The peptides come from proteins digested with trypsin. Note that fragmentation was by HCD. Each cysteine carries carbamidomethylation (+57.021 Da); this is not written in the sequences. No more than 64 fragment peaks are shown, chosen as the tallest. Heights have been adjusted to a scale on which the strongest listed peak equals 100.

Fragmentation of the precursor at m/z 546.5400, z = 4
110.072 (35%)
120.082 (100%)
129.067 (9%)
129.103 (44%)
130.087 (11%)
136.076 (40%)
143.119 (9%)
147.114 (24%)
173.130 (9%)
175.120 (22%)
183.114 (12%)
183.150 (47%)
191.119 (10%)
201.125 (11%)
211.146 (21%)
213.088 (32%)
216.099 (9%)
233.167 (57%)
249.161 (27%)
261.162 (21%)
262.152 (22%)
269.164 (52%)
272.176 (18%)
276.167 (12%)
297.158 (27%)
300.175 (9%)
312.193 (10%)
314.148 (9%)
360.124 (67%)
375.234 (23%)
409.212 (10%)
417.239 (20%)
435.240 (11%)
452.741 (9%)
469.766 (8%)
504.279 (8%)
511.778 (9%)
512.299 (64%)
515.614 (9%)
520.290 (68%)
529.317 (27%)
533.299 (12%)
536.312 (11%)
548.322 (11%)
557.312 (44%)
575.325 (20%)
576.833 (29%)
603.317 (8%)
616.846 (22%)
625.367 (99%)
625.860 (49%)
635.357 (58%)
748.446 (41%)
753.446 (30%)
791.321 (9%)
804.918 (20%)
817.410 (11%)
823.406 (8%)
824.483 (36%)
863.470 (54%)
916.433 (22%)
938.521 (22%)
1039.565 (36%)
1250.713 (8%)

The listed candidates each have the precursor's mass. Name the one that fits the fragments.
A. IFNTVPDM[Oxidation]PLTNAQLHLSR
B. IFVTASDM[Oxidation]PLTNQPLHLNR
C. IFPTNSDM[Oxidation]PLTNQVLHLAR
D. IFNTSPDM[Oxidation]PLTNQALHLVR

(A)
Matched b and y ions per candidate: 15 for A, 2 for B, 2 for C and 2 for D.

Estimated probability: 99%
Peak identities: y1+ = 175.12; y2+ = 262.15; y3+ = 375.23; y4+ = 512.30; y6+ = 753.45; y7+ = 824.48; y8+ = 938.52; y8++ = 469.77; y9+ = 1039.57; y9++ = 520.29; y10++ = 576.83; y11++ = 625.37; y11+++ = 417.24; y14++ = 804.92; b2+ = 261.16; b5+ = 575.33; y9-NH3++ = 511.78; y11-NH3++ = 616.85; b5-H2O+ = 557.31; b8-H2O+ = 916.43; a2+ = 233.17; int TV-CO = 173.13; int TV-H2O = 183.11; int PL-CO = 183.15; int TV = 201.13; int PL = 211.15; int PD = 213.09; int NT = 216.10; int PLT = 312.19; int NAQ = 314.15; int PDM[Oxidation] = 360.12; immonium H = 110.07; immonium F = 120.08